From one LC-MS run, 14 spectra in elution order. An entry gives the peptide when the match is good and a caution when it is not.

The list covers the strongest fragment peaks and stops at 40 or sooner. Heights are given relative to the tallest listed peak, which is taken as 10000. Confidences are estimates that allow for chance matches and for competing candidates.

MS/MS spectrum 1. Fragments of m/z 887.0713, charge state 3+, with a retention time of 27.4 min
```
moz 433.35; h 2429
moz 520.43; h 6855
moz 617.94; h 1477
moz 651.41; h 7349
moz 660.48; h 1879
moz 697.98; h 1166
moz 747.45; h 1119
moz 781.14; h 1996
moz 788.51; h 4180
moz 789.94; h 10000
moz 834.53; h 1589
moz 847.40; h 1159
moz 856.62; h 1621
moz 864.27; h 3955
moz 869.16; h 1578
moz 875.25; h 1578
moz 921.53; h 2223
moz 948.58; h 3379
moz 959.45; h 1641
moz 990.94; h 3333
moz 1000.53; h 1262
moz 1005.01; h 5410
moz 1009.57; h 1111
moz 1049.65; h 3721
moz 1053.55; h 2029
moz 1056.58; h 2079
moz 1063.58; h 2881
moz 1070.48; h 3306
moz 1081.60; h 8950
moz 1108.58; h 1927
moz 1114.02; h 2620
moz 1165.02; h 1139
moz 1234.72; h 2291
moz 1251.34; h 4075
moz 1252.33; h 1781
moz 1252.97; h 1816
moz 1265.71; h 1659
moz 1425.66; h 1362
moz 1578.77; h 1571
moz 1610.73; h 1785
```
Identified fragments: y2 (433.35); y3 (520.43); y4 (651.41); y5 (788.51); y6 (948.58); y7 (1049.65); y9 (1234.72); y9²⁺ (617.94); y10²⁺ (697.98); y12 (1578.77); y12²⁺ (789.94); y16²⁺ (1000.53); y18²⁺ (1108.58); y19²⁺ (1165.02); b4 (660.48); b5 (747.45); b6 (834.53); b7 (921.53); b8 (1081.60); b10 (1265.71); b11 (1425.66); b13 (1610.73); b14²⁺ (856.62); b16²⁺ (1005.01); b17²⁺ (1070.48); b18²⁺ (1114.02); y12-H2O²⁺ (781.14); b8-H2O (1063.58); b14-H2O²⁺ (847.40); a8 (1053.55)
Rank 1: (tmt)-TISESSSC(cam)PSC(cam)GQTC(cam)HMSGK(tmt) (very strong)

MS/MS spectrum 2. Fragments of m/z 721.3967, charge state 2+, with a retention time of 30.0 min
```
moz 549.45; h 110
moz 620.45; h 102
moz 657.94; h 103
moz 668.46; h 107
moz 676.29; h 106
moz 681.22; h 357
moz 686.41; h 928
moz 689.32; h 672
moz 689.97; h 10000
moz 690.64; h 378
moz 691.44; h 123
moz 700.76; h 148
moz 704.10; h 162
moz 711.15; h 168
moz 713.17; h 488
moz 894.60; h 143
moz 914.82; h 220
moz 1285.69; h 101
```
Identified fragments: nothing assigned
Rank 1: (tmt)-YGVAANNM(ox)K(tmt) (strong)

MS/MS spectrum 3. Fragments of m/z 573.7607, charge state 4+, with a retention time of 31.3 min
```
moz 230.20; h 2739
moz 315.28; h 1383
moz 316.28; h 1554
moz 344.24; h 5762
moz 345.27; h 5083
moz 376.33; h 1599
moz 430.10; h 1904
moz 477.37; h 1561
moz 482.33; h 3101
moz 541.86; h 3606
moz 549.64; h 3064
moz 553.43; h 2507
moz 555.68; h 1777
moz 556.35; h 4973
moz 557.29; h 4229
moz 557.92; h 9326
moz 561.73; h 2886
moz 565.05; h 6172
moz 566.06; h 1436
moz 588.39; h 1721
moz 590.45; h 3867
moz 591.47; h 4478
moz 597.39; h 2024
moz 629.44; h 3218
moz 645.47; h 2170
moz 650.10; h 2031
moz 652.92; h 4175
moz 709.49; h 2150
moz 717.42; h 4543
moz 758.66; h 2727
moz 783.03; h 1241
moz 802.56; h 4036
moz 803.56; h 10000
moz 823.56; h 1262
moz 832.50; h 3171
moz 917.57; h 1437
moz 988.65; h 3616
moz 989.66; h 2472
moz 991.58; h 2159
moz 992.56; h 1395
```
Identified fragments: y3 (345.27); y4 (482.33); y5 (629.44); y5²⁺ (315.28); y8 (988.65); y12²⁺ (709.49); y13²⁺ (783.03); y16³⁺ (645.47); b3 (597.39); b8²⁺ (588.39); b9²⁺ (652.92); b10²⁺ (717.42); b12²⁺ (832.50); b14³⁺ (650.10); b12-H2O²⁺ (823.56); y8 13C (989.66)
Rank 1: (tmt)-ETHMM(ox)GNEEETEFHGLR (moderate); (tmt)-ETHM(ox)MGNEEETEFHGLR (very weak)

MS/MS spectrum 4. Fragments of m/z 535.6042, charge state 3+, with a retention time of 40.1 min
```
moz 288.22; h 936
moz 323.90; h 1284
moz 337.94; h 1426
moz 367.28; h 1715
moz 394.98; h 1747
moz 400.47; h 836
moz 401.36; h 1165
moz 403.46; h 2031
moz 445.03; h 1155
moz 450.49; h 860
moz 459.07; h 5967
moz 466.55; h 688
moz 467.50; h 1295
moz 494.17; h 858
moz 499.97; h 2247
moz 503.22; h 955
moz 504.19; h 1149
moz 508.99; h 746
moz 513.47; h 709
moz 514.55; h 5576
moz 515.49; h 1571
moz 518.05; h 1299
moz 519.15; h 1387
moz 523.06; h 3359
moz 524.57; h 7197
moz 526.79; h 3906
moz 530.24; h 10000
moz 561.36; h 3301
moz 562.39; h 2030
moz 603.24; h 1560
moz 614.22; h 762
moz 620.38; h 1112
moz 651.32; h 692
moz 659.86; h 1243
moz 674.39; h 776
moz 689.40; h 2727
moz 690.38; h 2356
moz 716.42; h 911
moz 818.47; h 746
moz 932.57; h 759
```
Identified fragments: y2 (288.22); y3 (401.36); y4 (561.36); y5 (689.40); y7²⁺ (466.55); b1 (367.28); b3 (674.39); b3²⁺ (337.94); b4²⁺ (394.98); b5²⁺ (459.07); b6²⁺ (523.06); b7²⁺ (603.24)
Rank 1: (tmt)-HFC(cam)NQQC(cam)LLR (very strong)

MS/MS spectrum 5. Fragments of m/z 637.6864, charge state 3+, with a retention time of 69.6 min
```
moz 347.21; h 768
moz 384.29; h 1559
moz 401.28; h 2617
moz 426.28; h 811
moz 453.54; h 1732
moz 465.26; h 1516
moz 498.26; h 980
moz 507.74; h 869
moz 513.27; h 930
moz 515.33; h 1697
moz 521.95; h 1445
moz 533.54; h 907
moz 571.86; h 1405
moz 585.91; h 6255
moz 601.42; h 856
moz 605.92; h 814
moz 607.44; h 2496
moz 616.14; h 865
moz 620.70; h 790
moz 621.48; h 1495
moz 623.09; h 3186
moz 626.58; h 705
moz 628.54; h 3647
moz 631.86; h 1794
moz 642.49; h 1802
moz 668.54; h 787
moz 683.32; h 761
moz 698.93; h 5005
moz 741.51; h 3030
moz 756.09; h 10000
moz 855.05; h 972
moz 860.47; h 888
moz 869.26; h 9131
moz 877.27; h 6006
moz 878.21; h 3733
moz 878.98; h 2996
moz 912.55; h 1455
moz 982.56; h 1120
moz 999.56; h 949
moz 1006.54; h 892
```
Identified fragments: y3 (401.28); y4 (515.33); y5 (628.54); y6 (741.51); y8 (982.56); b6²⁺ (465.26); b7²⁺ (521.95); b8²⁺ (585.91); b9²⁺ (642.49); b10²⁺ (698.93); b11²⁺ (756.09); b13²⁺ (869.26); y3-NH3 (384.29); y4-NH3 (498.26); b4-NH3 (683.32); b6-NH3 (912.55); b2-NH3 or y7-H2O²⁺ (426.28); parent-H2O³⁺ (631.86)
Rank 1: (tmt)-GRPC(cam)TQLQLLNPER (very strong)

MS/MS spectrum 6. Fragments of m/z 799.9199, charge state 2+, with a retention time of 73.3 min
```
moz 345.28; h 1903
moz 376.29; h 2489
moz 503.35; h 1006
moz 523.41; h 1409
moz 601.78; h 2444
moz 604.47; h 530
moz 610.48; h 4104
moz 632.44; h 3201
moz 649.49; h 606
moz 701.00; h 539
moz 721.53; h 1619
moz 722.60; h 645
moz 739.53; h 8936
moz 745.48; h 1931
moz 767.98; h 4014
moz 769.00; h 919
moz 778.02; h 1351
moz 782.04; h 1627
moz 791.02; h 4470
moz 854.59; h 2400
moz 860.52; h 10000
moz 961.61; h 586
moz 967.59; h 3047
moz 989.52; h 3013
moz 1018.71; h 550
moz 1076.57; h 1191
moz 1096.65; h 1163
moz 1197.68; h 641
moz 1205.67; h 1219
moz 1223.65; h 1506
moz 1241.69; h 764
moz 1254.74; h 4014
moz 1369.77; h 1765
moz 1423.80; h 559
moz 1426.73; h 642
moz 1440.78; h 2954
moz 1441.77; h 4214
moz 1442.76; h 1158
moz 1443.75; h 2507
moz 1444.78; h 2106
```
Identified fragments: y1 (376.29); y2 (523.41); y3 (610.48); y4 (739.53); y5 (854.59); y6 (967.59); y7 (1096.65); y8 (1197.68); y9 (1254.74); b1 (345.28); b3 (503.35); b4 (632.44); b5 (745.48); b6 (860.52); b7 (989.52); b8 (1076.57); b9 (1223.65); y4-H2O (721.53); b9-H2O (1205.67); a4 (604.47); a7 (961.61); parent-H2O²⁺ (791.02); y4-H2O 13C (722.60)
Rank 1: (tmt)-DGTELDESFK(tmt) (very strong)

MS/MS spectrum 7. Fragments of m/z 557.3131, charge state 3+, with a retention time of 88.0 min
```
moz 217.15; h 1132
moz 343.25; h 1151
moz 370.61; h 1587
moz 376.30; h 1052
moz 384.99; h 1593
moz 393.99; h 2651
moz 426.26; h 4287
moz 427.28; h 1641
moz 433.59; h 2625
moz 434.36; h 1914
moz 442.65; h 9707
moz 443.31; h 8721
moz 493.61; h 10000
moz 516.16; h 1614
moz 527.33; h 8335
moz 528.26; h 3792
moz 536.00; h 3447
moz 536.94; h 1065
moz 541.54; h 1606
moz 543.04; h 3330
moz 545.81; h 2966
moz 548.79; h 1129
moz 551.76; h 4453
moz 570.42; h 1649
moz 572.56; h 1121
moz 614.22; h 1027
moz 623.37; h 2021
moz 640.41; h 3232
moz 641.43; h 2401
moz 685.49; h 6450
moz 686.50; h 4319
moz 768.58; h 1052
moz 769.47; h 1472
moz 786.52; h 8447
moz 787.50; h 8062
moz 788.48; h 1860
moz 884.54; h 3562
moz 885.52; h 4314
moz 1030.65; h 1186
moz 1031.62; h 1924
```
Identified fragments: y4 (426.26); y5 (527.33); y6 (640.41); y8 (884.54); y9²⁺ (493.61); b1 (343.25); b3 (570.42); b4 (685.49); b5 (786.52); b7 (1030.65); b7²⁺ (516.16); b8²⁺ (572.56); b5-H2O (768.58); b5²⁺ or y7²⁺ (393.99); b6²⁺ or y8²⁺ (442.65); b5-NH3 or y7-H2O (769.47); parent-H2O³⁺ (551.76); y4 13C (427.28); y5 13C (528.26)
Rank 1: (tmt)-LVQDTPFLTGHGR (very strong)

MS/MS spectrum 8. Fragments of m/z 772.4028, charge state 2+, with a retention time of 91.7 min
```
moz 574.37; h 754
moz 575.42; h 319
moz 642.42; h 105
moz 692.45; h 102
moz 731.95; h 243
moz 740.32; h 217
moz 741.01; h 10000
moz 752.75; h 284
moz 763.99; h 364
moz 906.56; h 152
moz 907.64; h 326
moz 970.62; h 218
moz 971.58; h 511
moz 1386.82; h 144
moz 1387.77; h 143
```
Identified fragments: y6 (970.62); b4 (574.37); b4 13C (575.42)
Rank 1: (tmt)-TAGDGWFGM(ox)K(tmt) (weak)

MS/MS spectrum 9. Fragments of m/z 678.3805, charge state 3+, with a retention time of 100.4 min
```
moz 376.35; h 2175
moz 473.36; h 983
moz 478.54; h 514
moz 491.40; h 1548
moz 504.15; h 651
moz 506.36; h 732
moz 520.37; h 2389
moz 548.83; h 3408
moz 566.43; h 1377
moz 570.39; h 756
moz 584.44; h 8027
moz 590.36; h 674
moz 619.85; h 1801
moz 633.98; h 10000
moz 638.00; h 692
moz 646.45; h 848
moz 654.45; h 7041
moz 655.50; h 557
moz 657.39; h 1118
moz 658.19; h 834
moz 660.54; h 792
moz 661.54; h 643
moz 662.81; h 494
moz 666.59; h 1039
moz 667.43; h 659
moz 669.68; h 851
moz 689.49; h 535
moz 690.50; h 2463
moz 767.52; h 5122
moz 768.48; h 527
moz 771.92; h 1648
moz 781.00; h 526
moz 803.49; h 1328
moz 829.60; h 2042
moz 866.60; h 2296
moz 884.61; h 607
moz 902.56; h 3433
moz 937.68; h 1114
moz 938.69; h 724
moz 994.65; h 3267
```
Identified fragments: y1 (376.35); y2 (491.40); y3 (654.45); y4 (767.52); y5 (866.60); y6 (937.68); y7 (994.65); y8²⁺ (566.43); b3 (590.36); b4 (689.49); b5 (803.49); b6 (902.56); b7²⁺ (520.37); b8²⁺ (548.83); b9²⁺ (584.44); b10²⁺ (633.98); b11²⁺ (690.50); b12²⁺ (771.92); b13²⁺ (829.60); y2-H2O (473.36); b6-H2O (884.61); y3 13C (655.50); y4 13C (768.48); y6 13C (938.69)
Rank 1: (tmt)-C(cam)SLVNVHGAVLYDK(tmt) (very strong)

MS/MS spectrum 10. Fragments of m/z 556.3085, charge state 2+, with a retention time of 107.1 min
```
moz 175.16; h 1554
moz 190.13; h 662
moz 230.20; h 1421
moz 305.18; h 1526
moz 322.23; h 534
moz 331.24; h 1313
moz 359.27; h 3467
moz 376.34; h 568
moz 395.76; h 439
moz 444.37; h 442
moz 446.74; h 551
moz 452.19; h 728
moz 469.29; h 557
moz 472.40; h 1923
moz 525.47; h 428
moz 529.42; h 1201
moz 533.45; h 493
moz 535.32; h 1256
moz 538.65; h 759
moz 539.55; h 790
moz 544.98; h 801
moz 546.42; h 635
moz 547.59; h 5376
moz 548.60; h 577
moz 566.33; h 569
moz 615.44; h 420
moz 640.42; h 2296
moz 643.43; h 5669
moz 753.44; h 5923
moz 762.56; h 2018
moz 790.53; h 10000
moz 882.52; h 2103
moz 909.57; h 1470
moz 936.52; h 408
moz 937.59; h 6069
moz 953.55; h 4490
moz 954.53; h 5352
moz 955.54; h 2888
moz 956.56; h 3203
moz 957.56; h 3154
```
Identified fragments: y1 (175.16); y2 (322.23); y3 (469.29); y5 (640.42); y6 (753.44); b1 (359.27); b2 (472.40); b3 (529.42); b4 (643.43); b5 (790.53); b6 (937.59); y2-NH3 (305.18); y4-NH3 (566.33); a1 (331.24); a2 (444.37); a4 (615.44); a5 (762.56); a6 (909.57); parent-H2O²⁺ (547.59)
Rank 1: (tmt)-ELGNFFR (very strong)

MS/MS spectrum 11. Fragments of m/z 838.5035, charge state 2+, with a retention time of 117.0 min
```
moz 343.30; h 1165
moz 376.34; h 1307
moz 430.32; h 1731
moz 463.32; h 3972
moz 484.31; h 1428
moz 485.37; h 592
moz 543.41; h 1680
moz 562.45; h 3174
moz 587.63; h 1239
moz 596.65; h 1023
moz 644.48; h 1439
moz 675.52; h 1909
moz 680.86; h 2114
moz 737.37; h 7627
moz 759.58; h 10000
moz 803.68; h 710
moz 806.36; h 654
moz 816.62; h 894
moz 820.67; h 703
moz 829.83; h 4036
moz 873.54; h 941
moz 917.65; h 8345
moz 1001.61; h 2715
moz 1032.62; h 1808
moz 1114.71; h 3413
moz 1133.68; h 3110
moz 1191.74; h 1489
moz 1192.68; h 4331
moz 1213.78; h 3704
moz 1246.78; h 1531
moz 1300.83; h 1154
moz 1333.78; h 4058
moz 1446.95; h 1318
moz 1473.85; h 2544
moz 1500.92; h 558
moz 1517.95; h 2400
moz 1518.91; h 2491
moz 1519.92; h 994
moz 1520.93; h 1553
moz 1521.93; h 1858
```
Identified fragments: y1 (376.34); y2 (463.32); y3 (562.45); y4 (675.52); y5 (803.68); y6 (917.65); y7 (1032.62); y8 (1133.68); y9 (1246.78); y10 (1333.78); b1 (343.30); b2 (430.32); b3 (543.41); b4 (644.48); b5 (759.58); b6 (873.54); b7 (1001.61); b8 (1114.71); b9 (1213.78); b10 (1300.83); parent-H2O²⁺ (829.83)
Rank 1: (tmt)-LSLTDNQIVSK(tmt) (very strong)

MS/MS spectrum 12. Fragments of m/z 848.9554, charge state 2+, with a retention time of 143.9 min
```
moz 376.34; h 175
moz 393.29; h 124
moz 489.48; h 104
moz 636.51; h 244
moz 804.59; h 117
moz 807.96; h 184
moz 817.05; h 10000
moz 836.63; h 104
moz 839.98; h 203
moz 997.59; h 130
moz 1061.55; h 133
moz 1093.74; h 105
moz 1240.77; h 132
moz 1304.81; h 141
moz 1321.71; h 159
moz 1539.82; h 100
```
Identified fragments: y1 (376.34); y2 (489.48); y3 (636.51); b1 (393.29); b7 (1061.55); b9 (1321.71); parent-H2O²⁺ (839.98)
Rank 1: (tmt)-YFSSM(ox)AEFLK(tmt) (strong)

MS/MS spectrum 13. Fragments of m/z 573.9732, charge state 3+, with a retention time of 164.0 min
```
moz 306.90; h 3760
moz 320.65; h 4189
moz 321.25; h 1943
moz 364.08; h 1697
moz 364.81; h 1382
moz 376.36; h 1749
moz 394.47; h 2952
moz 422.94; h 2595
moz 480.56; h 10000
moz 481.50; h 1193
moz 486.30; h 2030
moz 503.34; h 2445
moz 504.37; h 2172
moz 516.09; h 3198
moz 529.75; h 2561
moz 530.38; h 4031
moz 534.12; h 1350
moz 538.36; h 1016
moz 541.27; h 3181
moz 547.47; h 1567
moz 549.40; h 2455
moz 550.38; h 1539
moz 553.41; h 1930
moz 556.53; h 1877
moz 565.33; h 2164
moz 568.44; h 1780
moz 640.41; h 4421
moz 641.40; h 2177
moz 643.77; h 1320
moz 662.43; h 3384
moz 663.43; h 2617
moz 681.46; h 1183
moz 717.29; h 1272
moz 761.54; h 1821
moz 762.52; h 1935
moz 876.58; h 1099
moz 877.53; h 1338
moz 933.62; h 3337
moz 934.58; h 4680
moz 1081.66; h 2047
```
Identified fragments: y4 (549.40); y5 (662.43); y6 (761.54); y7 (876.58); y8 (933.62); y9²⁺ (541.27); b3 (503.34); b4 (640.41); b4²⁺ (320.65); b5²⁺ (394.47); b6²⁺ (422.94); b7²⁺ (480.56); b8²⁺ (529.75); b10²⁺ (643.77); b11²⁺ (717.29); b4 13C (641.40)
Rank 1: (tmt)-DGTHFGDVLNFLR (very strong)

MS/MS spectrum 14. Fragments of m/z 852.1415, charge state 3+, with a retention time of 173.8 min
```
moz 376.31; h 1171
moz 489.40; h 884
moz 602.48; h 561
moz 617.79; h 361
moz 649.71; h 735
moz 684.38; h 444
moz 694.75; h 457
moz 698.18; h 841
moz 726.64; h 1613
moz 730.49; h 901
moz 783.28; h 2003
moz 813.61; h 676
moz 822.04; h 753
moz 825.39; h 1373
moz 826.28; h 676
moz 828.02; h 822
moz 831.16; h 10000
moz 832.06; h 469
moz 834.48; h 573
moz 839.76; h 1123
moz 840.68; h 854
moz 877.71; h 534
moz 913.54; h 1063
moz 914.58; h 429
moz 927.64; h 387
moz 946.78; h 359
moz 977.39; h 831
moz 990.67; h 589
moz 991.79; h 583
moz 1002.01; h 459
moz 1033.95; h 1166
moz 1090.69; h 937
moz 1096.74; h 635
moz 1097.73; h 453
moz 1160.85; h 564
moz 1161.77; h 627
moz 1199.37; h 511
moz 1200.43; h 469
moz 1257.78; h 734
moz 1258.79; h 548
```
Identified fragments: y1 (376.31); y2 (489.40); y3 (602.48); y4 (730.49); y5 (877.71); y6 (990.67); y8 (1160.85); y9²⁺ (649.71); b4 (684.38); b6 (913.54); b9 (1257.78); b10²⁺ (698.18); b11²⁺ (726.64); b12²⁺ (783.28); b13²⁺ (839.76); b15²⁺ (977.39); b16²⁺ (1033.95); b6 13C (914.58); b9 13C (1258.79)
Rank 1: (tmt)-NLNLNDESQHGLLM(ox)QLLK(tmt) (very strong)

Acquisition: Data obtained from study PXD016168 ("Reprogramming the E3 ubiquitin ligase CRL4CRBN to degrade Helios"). The sample was obtained from Homo sapiens. Sample details: run type: fraction series; strain: Jurkat; material: cells; health: T-cell acute lymphoblastic leukemia cell line; time: 4 hours; tmt channels: vehicle (DMSO) x3, ALV1 1 µM, ALV2 1 µM; fraction: 14. The digesting enzyme was trypsin. Data were collected with CID fragmentation on Orbitrap Fusion Lumos. The fragment scans are low resolution (about ±0.5 m/z).